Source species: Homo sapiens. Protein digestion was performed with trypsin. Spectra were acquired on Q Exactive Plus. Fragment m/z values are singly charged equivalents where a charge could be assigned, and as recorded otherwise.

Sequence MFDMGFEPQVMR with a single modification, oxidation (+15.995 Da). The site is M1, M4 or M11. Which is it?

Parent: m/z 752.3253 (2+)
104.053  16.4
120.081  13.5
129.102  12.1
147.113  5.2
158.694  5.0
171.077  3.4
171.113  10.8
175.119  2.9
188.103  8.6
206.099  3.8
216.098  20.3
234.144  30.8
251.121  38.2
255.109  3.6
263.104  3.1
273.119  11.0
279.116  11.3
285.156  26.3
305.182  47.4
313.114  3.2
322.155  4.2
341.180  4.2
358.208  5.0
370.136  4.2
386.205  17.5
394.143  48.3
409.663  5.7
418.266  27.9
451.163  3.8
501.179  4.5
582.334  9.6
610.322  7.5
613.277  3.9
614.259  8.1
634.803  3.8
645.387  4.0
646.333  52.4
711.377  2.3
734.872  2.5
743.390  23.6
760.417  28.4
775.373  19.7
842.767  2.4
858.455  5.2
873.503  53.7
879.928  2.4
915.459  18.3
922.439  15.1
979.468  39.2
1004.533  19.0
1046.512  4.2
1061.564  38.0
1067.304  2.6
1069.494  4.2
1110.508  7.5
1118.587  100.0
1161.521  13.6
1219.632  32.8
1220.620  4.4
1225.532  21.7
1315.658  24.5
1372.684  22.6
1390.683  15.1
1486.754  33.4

M11 is the site: MFDMGFEPQVM(ox)R. Modification at M11 explains y5 at 646.333, y6 at 775.373 and y8 at 979.468; modification at M4 does not. The signal assigned to b3 at 394.143, y5 at 646.333 and y8 at 979.468 is compatible with M11 and not with M1.

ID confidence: very high
Ions assigned: 104.053 M immonium, 120.081 F immonium, 175.119 y1, 251.121 a2, 279.116 b2, 322.155 y2, 394.143 b3, 451.163 FDMG internal, 582.334 y5-64, 613.277 y10^2, 646.333 y5, 711.377 y6-64, 775.373 y6, 922.439 y7, 979.468 y8, 1046.512 y9-64, 1110.508 y9, 1225.532 y10